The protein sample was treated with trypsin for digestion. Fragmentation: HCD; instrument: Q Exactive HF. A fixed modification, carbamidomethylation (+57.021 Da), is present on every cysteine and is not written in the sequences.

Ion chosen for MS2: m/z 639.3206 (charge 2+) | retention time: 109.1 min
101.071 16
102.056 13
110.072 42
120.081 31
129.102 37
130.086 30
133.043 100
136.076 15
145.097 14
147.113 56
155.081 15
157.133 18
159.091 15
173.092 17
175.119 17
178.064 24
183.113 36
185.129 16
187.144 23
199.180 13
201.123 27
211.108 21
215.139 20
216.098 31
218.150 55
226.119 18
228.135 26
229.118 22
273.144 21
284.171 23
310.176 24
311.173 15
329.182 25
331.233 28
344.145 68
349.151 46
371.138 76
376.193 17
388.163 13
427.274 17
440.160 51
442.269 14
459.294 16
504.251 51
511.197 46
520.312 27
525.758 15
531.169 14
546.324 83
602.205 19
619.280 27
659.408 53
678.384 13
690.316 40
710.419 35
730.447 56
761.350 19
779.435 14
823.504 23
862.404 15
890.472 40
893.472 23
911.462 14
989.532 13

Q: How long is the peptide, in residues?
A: The peptide is 11 residues long.

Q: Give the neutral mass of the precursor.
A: 1276.627 Da = 2 × (m/z − 1.00728).

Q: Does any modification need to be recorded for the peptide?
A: No reportable modification.

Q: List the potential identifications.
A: QVCCALSQIAK [99%]

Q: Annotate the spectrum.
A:
- 101.07: a1+
- 129.10: y1-H2O+
- 130.09: y1-NH3+
- 133.04: imm. C(cam)
- 147.11: y1+
- 201.12: y2-NH3+
- 211.11: b2-NH3+
- 218.15: y2+
- 228.14: b2+
- 311.17: internal LSQ-H2O
- 329.18: internal LSQ
- 331.23: y3+
- 371.14: b3-NH3+
- 388.16: b3+
- 442.27: y4-NH3+
- 459.29: y4+
- 525.76: y9++
- 531.17: b4-NH3+
- 546.32: y5+
- 602.21: b5-NH3+
- 659.41: y6+
- 730.45: y7+
- 890.47: y8+

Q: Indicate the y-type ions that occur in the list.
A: y1, y2, y3, y4, y5, y6, y7, y8 and y9.

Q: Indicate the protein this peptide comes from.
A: PF16 (PF16, Q39587), residues 228 to 238 (not unique: other genes encoding it, 1).

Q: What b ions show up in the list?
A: b2 and b3.